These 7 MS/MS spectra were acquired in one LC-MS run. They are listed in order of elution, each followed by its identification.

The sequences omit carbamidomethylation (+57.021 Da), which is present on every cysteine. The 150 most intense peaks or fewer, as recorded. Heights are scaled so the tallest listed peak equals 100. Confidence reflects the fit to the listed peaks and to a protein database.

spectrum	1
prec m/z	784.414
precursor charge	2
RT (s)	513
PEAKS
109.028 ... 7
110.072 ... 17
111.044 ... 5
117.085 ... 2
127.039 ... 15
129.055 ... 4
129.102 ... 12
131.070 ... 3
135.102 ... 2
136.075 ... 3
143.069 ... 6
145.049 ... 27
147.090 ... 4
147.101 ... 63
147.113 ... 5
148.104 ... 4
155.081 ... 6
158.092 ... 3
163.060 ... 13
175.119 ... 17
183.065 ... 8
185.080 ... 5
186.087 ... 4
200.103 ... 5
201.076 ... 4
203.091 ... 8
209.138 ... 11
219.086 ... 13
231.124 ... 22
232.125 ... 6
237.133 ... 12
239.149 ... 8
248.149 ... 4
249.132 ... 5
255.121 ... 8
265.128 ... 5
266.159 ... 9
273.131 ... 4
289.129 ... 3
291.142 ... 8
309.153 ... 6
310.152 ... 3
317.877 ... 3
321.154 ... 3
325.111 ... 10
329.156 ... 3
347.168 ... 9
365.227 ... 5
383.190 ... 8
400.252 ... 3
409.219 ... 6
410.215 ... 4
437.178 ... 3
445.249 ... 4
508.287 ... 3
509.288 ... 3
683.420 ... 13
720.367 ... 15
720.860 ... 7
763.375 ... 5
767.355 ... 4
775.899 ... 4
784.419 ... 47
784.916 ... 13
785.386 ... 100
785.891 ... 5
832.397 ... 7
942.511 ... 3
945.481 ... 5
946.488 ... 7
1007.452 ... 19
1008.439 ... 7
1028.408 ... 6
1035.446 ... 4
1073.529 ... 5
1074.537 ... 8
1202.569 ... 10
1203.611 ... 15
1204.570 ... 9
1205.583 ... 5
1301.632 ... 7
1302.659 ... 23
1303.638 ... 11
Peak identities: immonium H 110.072; y1+ 175.119; b11-H2O+ 1303.638; y10+ 1202.569; b2+ 266.159; y9+ isotope 1074.537; y7+ 832.397; y11+ 1301.632; y8+ isotope 946.488; b2-NH3+ 249.132; b3+ 365.227; y8+ 945.481; y9+ 1073.529; y4+ 445.249; b2-H2O+ 248.149; y1-NH3+ 158.092
Candidate sequences:
1. KHVEQLMQQQAAR with an M+1 precursor [strong, 90%]
Mods: none
Molecular formula: C65H111N23O20S
Backbone bonds with an ion: 7 of 12
Source protein: Kinesin motor domain-containing protein (CHLRE_12g546100v5, A0A2K3D6I6)

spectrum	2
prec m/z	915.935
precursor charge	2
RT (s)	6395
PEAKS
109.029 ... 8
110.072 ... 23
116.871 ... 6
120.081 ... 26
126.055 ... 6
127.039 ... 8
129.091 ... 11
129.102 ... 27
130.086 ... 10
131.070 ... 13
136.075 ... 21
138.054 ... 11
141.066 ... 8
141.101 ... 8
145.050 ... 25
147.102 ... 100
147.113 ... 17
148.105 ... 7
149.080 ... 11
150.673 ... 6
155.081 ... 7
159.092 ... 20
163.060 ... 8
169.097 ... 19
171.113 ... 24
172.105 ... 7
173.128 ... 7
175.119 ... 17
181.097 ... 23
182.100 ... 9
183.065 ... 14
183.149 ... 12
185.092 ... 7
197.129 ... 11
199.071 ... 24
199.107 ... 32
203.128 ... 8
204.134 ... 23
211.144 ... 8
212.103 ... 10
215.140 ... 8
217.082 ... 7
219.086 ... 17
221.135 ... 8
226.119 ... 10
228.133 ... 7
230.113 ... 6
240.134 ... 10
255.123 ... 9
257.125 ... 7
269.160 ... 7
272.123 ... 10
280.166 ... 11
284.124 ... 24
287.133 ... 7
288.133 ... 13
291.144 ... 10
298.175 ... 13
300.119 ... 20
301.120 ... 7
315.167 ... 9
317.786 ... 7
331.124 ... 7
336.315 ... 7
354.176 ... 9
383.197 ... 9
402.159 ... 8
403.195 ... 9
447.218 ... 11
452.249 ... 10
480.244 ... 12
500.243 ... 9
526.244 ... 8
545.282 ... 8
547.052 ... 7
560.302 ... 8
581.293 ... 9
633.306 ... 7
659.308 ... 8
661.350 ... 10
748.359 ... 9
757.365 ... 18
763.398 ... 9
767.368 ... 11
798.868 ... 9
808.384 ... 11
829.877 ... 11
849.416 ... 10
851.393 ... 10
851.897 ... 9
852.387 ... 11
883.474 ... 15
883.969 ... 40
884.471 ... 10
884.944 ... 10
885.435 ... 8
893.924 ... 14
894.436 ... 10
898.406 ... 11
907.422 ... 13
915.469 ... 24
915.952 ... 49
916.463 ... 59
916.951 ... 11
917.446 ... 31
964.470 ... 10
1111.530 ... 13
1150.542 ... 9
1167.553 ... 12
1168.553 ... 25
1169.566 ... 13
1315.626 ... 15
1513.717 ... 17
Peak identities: y1-H2O+ 129.102; immonium F 120.081; y11+ 1168.553; b2-H2O+ 199.071; y2+ 204.134; b3-H2O+ 300.119; y14++ 757.365; y1+ 147.113; y14+ 1513.717; y12+ 1315.626; y11+ isotope 1169.566; y10+ 1111.530; p-NH3++ 907.422; y4+ 447.218; y9+ 964.470; y6+ 661.350; y8+ 849.416; y1-NH3+ 130.086; y3-H2O+ 315.167; y15-H2O++ 798.868; int PTFG 403.195; y11-H2O+ 1150.542; y14-H2O++ 748.359; y5+ 560.302; b3-H2O+ isotope 301.120; b2+ 217.082
Candidate sequences:
1. DTTPTFGFN(deam)STTLNEGK [strong, 90%]
Mods: deamidation on N9
Molecular formula: C79H119N19O31
Backbone bonds with an ion: 12 of 16

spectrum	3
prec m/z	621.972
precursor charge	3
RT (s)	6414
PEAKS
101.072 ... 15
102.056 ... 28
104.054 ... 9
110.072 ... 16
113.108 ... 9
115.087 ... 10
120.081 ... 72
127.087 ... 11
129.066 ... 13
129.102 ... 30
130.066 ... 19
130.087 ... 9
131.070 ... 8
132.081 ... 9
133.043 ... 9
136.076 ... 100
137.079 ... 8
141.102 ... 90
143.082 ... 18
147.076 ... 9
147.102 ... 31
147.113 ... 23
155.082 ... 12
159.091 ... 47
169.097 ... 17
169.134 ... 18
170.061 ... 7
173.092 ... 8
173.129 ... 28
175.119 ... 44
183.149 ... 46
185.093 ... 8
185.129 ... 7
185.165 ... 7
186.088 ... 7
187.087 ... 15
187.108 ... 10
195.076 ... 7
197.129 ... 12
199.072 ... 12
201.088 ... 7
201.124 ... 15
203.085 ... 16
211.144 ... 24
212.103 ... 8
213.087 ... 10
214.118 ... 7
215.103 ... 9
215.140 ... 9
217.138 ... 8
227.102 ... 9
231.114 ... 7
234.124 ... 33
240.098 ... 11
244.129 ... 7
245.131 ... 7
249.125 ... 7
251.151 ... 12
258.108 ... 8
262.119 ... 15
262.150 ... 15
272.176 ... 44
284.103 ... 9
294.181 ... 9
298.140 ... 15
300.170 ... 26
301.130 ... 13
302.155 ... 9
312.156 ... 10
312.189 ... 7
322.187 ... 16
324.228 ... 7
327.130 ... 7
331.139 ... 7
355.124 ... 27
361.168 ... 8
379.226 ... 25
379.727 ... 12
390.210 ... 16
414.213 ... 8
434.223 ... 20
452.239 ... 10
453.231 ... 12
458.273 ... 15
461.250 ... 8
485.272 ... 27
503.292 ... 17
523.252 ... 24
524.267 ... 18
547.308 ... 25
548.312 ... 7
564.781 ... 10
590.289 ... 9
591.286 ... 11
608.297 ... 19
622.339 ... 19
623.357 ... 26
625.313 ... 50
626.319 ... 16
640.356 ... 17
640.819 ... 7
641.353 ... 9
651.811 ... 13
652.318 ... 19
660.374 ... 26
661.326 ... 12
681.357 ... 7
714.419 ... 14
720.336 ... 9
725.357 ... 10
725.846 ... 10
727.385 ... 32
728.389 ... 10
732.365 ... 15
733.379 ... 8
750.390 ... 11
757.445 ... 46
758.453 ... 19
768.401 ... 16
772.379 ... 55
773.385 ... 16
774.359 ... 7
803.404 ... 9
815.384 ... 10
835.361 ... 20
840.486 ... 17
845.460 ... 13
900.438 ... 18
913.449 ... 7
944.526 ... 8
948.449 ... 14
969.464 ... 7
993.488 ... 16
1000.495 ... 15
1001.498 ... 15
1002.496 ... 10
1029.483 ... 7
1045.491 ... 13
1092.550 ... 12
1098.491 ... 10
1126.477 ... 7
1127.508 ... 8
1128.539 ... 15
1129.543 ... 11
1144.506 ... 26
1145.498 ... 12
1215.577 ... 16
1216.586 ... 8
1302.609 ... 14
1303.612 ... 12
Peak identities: immonium F 120.081; immonium W 159.091; a2+ 272.176; y1+ 175.119; y6+ 727.385; b2+ 300.170; y11++ 608.297; y12++ isotope 652.318; y4+ 503.292; y5+ 640.356; y3+ 390.210; immonium H 110.072; y11+ 1215.577; y10+ 1128.539; y8+ 1000.495; y8+ isotope 1001.498; immonium Q 101.072; y2+ 262.150; y12+ 1302.609; y12++ 651.811; y12+ isotope 1303.612; y10+ isotope 1129.543; y13++ 725.357; y10++ 564.781; y8+ 2nd isotope 1002.496; y6+ isotope 728.389; y5+ isotope 641.353; immonium C(cam) 133.043; y11+ isotope 1216.586; b3+ 414.213; b7-H2O+ 774.359
Candidate sequences:
1. IWNFSSGACLSHLQSR with an M+1 precursor [very strong, 99%]
Mods: only the fixed ones
Molecular formula: C81H123N25O24S
Backbone bonds with an ion: 12 of 15
Source protein: EF-hand domain-containing protein (CHLRE_07g313850v5, A0A2K3DIJ7)

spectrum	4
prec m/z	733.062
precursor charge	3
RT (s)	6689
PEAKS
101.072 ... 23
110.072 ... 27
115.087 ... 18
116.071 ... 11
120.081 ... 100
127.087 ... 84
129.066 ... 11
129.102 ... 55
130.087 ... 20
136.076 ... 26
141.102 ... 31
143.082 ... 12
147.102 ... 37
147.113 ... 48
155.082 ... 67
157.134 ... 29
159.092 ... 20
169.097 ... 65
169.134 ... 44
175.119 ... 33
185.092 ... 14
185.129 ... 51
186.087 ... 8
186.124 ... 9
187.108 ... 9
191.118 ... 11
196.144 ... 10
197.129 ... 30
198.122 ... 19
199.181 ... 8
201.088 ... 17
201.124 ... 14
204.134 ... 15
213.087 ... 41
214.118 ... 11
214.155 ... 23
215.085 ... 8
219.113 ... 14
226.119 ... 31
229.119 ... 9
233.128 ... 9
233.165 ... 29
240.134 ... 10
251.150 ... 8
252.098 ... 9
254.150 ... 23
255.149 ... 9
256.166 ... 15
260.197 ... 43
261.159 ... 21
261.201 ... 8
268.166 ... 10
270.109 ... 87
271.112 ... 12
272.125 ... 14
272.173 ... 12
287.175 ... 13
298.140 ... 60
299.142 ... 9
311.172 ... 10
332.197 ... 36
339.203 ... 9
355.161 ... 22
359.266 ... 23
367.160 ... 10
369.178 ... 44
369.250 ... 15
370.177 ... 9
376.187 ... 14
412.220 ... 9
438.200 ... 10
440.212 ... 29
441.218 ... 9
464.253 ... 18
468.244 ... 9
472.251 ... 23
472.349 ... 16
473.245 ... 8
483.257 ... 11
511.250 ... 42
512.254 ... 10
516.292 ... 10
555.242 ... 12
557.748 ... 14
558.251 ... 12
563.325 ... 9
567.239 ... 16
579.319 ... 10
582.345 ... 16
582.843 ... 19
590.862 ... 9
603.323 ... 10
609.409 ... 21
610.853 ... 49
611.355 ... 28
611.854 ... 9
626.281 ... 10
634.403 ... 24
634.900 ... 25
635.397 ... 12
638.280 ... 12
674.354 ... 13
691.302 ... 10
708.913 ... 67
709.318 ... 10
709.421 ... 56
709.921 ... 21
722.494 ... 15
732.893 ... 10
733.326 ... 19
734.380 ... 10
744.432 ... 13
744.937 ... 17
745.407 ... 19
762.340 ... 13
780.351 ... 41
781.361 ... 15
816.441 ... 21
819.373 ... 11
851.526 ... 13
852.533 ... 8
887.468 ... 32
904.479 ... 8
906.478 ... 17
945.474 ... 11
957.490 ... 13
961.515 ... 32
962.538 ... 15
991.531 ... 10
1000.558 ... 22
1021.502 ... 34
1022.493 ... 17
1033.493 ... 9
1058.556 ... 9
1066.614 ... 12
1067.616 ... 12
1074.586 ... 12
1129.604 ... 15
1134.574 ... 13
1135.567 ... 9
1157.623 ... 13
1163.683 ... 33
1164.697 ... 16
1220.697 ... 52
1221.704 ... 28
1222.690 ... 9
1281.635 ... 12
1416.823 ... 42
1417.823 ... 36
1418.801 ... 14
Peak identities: b3+ 270.109; a2+ 127.087; y13++ 708.913; b2+ 155.082; int PAE 298.140; y13++ isotope 709.421; y1-H2O+ 129.102; y11+ 1220.697; y11++ 610.853; y1+ 147.113; int PAEA 369.178; y2+ 260.197; int PAEAAA 511.250; y13+ 1416.823; b9+ 780.351; y13+ isotope 1417.823; y10+ 1163.683; int PAEAA 440.212; y11+ isotope 1221.704; y11++ isotope 611.355; immonium H 110.072; immonium Q 101.072; y3+ 359.266; int PVG 254.150; y5+ 609.409; y13++ 2nd isotope 709.921; y1-NH3+ 130.087; y10++ isotope 582.843; y14++ isotope 744.937; y10++ 582.345; b6+ 567.239; y4+ 472.349; y6+ 722.494; b9+ isotope 781.361; int AEA 272.125; b9-H2O+ 762.340; y7+ 851.526; y14++ 744.432; b3+ isotope 271.112; b7+ 638.280; y9+ isotope 1067.616; y9+ 1066.614; int AAA 214.118; b8-H2O+ 691.302; int PAEAAA isotope 512.254; b5+ 438.200; int APV 268.166; b8+ 709.318; b4+ 367.160; int AAP 240.134; int AAAP 311.172; y11++ 2nd isotope 611.854; b3-H2O+ 252.098; int PAEAA isotope 441.218; b12+ 1033.493; int PAE isotope 299.142; int PAEA isotope 370.177; int AAPV 339.203; y7+ isotope 852.533; y2+ isotope 261.201
Candidate sequences:
1. GPDPAEAAAPVGPSQELHLVLK with an M+1 precursor [very strong, 99%]
Mods: none
Molecular formula: C98H158N26O31
Backbone bonds with an ion: 18 of 21
Source protein: Uncharacterized protein (CHLRE_13g562250v5, A0A2K3CZ11)

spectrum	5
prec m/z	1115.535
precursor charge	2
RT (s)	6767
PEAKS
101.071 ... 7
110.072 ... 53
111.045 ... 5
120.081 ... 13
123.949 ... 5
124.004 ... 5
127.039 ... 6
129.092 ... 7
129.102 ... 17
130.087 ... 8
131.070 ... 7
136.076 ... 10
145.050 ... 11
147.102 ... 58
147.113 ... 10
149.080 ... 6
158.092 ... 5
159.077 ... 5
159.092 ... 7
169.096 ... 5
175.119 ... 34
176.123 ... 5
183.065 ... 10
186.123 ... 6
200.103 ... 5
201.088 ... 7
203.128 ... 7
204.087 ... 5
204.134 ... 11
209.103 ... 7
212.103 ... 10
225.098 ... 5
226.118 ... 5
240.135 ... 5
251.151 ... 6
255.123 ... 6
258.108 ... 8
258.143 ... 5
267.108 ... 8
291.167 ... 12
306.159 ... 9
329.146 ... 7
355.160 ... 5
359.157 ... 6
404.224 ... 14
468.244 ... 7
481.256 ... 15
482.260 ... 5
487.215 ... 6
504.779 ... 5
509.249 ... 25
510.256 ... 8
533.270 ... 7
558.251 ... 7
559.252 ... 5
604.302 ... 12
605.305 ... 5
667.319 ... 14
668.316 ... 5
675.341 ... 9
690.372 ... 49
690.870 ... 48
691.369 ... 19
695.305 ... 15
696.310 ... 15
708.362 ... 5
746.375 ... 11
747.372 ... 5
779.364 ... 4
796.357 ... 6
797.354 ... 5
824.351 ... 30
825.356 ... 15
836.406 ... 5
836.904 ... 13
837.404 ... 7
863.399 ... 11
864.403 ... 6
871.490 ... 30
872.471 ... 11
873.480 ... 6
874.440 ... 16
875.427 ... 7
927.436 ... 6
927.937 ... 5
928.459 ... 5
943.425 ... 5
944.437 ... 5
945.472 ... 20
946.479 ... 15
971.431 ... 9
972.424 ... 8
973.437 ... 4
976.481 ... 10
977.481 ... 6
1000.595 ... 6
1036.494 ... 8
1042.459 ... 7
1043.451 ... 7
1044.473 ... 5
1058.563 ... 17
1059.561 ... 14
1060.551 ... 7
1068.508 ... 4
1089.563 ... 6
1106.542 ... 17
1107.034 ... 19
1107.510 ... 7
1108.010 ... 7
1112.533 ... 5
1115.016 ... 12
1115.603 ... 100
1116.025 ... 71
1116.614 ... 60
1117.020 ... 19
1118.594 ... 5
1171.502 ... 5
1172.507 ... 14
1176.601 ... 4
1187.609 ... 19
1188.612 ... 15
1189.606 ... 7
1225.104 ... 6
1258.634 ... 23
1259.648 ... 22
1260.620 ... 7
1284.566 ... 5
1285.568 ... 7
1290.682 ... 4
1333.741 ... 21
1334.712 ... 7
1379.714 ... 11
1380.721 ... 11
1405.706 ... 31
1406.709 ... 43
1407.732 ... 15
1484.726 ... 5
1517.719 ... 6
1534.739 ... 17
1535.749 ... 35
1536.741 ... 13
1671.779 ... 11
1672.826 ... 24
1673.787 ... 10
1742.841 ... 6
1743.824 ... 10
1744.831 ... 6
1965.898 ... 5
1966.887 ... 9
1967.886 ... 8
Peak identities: immonium H 110.072; y14+ isotope 1406.709; y15+ isotope 1535.749; y1+ 175.119; y14+ 1405.706; b8+ 824.351; y13+ 1258.634; y13+ isotope 1259.648; y10+ 945.472; y12+ 1187.609; y15+ 1534.739; y11+ 1058.563; y9+ 874.440; y12+ isotope 1188.612; y10+ isotope 946.479; b7+ isotope 696.310; b7+ 695.305; b8+ isotope 825.356; y4+ 404.224; a7+ 667.319; y11+ isotope 1059.561; b11+ isotope 1172.507; y15+ 2nd isotope 1536.741; immonium F 120.081; y16++ isotope 836.904; y6+ 604.302; y17-NH3++ 863.399; y8+ 746.375; y16+ 1671.779; b3-H2O+ 212.103; b20-NH3+ 1966.887; b9+ 971.431; y7+ 675.341; b20-NH3+ isotope 1967.886; b6+ 558.251; int AEQ 329.146; y5+ 533.270; b12+ isotope 1285.568; y16++ 2nd isotope 837.404; immonium Q 101.071; y12+ 2nd isotope 1189.606; b10+ 1042.459; b5+ 487.215; a8+ 796.357; y18-NH3++ 927.436; y15-NH3+ 1517.719; b4+ 359.157; y17+ 1742.841; b12+ 1284.566; b11+ 1171.502; b6+ isotope 559.252; a7+ isotope 668.316; a8+ isotope 797.354; y1-NH3+ 158.092; b20-H2O+ 1965.898; a9+ 943.425; y16++ 836.406; b2+ 159.077; y10-NH3+ 928.459; y18-NH3++ isotope 927.937; y1+ isotope 176.123; y6+ isotope 605.305; y8+ isotope 747.372
Candidate sequences:
1. ASAEQAHEFAELAQAAAESAAR with an M+1 precursor [very strong, 99%]
Mods: none
Molecular formula: C93H145N29O35
Backbone bonds with an ion: 17 of 21
Source protein: Central pair complex 1 (CPC1, Q6J4H1)

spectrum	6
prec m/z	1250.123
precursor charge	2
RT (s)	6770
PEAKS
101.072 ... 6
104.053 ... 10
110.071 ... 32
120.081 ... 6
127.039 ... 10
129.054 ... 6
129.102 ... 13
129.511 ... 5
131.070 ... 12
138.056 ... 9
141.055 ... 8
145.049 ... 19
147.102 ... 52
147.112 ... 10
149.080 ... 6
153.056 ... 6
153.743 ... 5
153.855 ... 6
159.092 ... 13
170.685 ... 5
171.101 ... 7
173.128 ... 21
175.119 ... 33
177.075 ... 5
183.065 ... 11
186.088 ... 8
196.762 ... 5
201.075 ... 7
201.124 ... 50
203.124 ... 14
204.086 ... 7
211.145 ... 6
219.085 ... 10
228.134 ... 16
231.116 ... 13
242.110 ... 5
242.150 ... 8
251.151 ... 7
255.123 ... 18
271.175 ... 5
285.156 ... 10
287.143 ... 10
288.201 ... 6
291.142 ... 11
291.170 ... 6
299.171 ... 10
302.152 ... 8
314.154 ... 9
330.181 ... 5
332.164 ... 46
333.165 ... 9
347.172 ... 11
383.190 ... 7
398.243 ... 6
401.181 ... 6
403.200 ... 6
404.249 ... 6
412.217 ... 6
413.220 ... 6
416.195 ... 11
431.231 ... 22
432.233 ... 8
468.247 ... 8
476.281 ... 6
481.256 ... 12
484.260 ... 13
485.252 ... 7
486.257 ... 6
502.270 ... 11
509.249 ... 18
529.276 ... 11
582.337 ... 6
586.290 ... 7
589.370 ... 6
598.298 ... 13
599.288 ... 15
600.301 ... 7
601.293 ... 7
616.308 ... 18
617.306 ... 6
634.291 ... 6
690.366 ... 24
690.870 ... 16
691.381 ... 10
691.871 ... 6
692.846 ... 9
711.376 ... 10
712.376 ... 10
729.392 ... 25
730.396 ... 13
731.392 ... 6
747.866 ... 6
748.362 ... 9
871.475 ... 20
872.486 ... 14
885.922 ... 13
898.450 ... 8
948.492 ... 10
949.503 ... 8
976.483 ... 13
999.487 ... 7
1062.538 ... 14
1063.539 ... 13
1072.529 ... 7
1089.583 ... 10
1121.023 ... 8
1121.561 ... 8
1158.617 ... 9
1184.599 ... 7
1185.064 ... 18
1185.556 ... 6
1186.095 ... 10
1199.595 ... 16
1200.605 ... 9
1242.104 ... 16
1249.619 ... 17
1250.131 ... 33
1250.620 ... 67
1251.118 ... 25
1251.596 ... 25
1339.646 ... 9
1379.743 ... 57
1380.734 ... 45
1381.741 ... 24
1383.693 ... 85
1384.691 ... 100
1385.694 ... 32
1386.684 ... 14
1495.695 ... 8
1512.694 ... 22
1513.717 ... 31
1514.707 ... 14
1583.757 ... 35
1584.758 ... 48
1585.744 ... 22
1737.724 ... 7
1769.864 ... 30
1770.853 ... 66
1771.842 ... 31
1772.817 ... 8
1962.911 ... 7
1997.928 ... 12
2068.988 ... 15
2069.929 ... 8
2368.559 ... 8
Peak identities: y12+ isotope 1384.691; y12+ 1383.693; y15+ isotope 1770.853; b2+ 201.124; y14+ isotope 1584.758; b3+ 332.164; y14+ 1583.757; y1+ 175.119; p++ isotope 1250.131; immonium H 110.071; y12+ 2nd isotope 1385.694; y15+ 2nd isotope 1771.842; y15+ 1769.864; b7+ 729.392; b4+ 431.231; a2+ 173.128; b6+ 616.308; p++ 1249.619; y10+ 1199.595; b6-NH3+ 599.288; y9+ 1062.538; b7+ isotope 730.396; immonium W 159.092; b6-H2O+ 598.298; y9+ isotope 1063.539; b5-H2O+ 484.260; b5+ 502.270; int MVAN 416.195; b7-H2O+ 711.376; int VAN 285.156; y8+ 948.492; int ANI 299.171; immonium M 104.053; b7-H2O+ isotope 712.376; b3-H2O+ 314.154; b3+ isotope 333.165; y13-NH3++ 748.362; y10+ isotope 1200.605; y8+ isotope 949.503; int MVA 302.152; y13-NH3+ 1495.695; b4+ isotope 432.233; b8-NH3+ 898.450; int ANIW 485.252; b7+ 2nd isotope 731.392; y13-H2O++ 747.866; y4+ 476.281; y2+ 288.201; y5+ 589.370; b6+ isotope 617.306; int VMV 330.181; y2-NH3+ 271.175
Candidate sequences:
1. TVMVANIWAEPSHNEETLSTLR with an M+1 precursor [very strong, 99%]
Mods: none
Molecular formula: C108H172N30O36S
Backbone bonds with an ion: 15 of 21

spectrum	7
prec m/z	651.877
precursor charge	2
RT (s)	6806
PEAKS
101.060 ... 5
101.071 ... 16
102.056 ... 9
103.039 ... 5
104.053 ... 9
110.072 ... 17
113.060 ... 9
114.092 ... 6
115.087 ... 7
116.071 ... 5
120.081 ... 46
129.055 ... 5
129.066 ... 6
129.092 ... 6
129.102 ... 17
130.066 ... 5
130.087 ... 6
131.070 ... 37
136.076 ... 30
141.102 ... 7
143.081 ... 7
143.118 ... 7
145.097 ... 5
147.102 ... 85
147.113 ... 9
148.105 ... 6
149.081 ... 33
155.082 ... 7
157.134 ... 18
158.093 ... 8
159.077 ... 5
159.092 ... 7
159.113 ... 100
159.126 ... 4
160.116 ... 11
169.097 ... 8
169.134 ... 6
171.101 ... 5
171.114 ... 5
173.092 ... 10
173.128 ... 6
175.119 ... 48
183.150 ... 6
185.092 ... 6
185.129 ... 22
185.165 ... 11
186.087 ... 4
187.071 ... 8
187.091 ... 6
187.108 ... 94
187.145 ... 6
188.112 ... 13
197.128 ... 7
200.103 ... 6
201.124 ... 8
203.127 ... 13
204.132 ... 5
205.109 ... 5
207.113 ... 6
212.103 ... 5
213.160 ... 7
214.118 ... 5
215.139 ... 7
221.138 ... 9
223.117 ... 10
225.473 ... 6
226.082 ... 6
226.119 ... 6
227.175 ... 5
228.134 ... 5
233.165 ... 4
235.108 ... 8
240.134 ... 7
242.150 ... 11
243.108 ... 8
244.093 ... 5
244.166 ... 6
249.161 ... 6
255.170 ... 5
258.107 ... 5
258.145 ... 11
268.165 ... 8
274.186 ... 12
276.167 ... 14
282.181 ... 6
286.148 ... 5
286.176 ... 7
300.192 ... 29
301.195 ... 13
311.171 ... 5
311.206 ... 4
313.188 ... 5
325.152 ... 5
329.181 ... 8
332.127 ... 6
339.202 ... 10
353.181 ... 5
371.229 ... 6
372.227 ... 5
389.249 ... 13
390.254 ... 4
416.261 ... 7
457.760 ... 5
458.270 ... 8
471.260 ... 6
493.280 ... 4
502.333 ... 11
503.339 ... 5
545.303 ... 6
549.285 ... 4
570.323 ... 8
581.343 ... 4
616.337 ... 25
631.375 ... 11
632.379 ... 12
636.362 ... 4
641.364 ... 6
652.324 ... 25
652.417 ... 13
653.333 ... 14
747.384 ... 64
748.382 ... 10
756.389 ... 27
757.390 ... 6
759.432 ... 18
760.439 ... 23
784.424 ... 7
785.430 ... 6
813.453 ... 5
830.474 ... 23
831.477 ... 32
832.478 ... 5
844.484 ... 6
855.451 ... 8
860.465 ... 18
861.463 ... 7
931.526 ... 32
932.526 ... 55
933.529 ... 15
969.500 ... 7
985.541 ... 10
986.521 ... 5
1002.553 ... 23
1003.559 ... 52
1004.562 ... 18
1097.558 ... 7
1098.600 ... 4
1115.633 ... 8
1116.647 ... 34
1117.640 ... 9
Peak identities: a2+ 159.113; b2+ 187.108; y8+ isotope 932.526; y9+ isotope 1003.559; y1+ 175.119; y8+ 931.526; y7+ isotope 831.477; b3+ 300.192; y9+ 1002.553; y7+ 830.474; y6+ isotope 760.439; y9+ 2nd isotope 1004.562; y6+ 759.432; immonium Q 101.071; y8+ 2nd isotope 933.529; y2+ 276.167; b3+ isotope 301.195; y3+ 389.249; b2+ isotope 188.112; y5+ isotope 632.379; a2+ isotope 160.116; y5+ 631.375; y4+ 502.333; y9-NH3+ 985.541; immonium E 102.056; y1-NH3+ 158.093; b2-H2O+ 169.097; int LAT-H2O 268.165; y10+ 1115.633; int LAT 286.176; b3-H2O+ 282.181; b4+ 371.229; y7-NH3+ 813.453; y4+ isotope 503.339; y8-NH3++ 457.760; y3-NH3+ 372.227; y7+ 2nd isotope 832.478; y10-NH3+ 1098.600; y3+ isotope 390.254
Candidate sequences:
1. SVLATAQELLTR with an M+1 precursor [very strong, 99%]
Mods: none
Molecular formula: C56H100N16O19
Backbone bonds with an ion: 10 of 11
Source protein: MYND-type domain-containing protein (CHLRE_02g087000v5, A0A2K3E0Z5)

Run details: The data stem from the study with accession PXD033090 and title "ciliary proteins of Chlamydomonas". The biological source of the sample is Chlamydomonas reinhardtii. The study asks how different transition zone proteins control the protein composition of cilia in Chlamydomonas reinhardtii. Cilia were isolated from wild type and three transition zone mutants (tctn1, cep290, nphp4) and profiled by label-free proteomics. The digest was prepared with trypsin. Run on Q Exactive HF, fragmented with HCD.